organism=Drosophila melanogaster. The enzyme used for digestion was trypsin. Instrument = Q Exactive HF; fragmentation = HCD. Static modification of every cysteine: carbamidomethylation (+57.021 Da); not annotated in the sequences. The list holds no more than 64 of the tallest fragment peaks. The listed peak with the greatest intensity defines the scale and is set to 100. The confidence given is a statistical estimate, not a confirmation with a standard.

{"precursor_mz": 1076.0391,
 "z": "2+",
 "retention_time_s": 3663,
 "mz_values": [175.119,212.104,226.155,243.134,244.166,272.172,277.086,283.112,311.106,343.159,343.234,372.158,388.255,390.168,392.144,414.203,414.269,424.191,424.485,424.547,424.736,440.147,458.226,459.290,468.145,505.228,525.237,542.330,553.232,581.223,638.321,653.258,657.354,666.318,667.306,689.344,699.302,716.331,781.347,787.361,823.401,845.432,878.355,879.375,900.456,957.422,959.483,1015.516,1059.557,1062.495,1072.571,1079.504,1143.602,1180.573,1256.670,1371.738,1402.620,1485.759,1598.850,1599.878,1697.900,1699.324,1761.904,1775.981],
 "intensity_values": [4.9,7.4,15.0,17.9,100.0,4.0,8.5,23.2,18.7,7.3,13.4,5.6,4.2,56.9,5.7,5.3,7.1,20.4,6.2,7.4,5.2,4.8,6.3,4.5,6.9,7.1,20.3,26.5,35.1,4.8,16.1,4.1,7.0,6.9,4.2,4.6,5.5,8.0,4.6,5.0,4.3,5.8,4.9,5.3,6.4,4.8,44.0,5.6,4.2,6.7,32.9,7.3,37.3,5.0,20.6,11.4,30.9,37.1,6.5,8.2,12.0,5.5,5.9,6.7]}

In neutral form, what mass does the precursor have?
2150.064 Da, found by subtracting 1.00728 from the m/z and multiplying the difference by 2.

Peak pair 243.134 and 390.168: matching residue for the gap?
A gap of 147.034 fits methionine (M) with oxidation, residue mass 147.035.

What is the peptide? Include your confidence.
1. LEM[Oxidation]YINDLAINSTDGAAVPK (99%)

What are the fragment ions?
244.166,y2
390.168,b3
959.483,y10
1143.602,y12
1485.759,y15
553.232,b4
1072.571,y11
542.330,y6
283.112,int(M[Oxidation]Y-CO)
1256.670,y13
424.191,int(M[Oxidation]YI)
525.237,a4
311.106,int(M[Oxidation]Y)
243.134,b2
638.321,a5
226.155,y2-H2O
343.234,y3
277.086,int(EM[Oxidation])
1079.504,b9
343.159,int(IND)
414.269,y4
657.354,y7
666.318,b5
1062.495,b9-NH3
1598.850,y16
1761.904,y17
845.432,y9
1015.516,b9-CH4SO
372.158,b3-H2O
878.355,b7-NH3
440.147,int(EM[Oxidation]Y)

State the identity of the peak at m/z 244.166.
m/z 244.166: y2, the last 2 residues (PK), charge 1+.

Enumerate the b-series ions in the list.
b2, b3, b4, b5 and b9.

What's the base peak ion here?
m/z 244.166 is labelled y2, which refers to the last 2 residues (PK), charge 1+.

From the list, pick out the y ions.
y2, y3, y4, y6, y7, y9, y10, y11, y12, y13, y15, y16 and y17.